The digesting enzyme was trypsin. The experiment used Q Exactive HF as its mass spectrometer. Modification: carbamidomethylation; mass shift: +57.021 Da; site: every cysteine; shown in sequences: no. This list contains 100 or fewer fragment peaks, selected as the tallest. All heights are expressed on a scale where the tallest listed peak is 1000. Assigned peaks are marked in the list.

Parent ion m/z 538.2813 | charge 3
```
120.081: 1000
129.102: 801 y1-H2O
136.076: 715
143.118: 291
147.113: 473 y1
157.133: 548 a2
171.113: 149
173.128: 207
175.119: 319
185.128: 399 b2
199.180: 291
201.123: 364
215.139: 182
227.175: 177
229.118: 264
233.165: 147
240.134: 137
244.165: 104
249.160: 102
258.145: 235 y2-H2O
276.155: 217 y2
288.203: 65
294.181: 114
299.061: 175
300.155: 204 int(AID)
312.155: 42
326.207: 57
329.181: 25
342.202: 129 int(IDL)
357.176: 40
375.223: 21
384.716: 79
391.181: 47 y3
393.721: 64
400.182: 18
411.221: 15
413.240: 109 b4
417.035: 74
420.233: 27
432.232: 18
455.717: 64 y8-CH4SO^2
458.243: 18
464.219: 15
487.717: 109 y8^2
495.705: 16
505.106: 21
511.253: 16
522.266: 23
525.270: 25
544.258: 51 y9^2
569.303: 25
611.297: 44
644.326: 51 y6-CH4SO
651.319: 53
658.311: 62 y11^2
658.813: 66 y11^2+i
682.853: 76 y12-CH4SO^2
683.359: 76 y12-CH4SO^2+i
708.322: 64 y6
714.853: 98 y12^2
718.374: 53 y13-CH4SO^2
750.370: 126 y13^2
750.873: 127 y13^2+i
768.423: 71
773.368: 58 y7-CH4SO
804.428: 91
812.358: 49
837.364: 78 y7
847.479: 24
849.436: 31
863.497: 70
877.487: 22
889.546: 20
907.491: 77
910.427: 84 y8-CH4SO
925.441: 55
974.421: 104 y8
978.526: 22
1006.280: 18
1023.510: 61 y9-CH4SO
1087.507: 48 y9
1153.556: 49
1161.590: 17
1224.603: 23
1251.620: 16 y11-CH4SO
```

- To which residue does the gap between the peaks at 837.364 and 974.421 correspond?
  Here the gap is 137.057, a match for histidine (H) with its residue mass of 137.059.

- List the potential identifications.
  - IAIDLLHEGM[Oxidation]IDEK (firm, 99%)